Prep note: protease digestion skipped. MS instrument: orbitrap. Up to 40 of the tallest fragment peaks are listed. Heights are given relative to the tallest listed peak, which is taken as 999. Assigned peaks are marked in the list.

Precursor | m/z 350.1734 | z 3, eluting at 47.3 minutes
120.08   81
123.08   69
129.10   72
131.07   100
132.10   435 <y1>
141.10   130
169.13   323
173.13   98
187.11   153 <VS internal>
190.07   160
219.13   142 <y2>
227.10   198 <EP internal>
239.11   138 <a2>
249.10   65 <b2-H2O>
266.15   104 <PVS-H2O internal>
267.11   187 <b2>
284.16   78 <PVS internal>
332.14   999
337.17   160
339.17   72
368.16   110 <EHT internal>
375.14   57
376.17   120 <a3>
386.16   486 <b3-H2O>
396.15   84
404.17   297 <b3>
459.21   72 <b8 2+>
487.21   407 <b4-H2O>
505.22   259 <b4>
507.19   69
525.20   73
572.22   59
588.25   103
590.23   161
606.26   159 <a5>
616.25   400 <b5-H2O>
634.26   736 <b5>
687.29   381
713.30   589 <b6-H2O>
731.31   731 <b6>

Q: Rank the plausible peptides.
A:
* HEHTEPVSL [0.99]

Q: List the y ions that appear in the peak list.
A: y1 and y2.

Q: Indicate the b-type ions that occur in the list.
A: b2, b3, b4, b5, b6 and b8.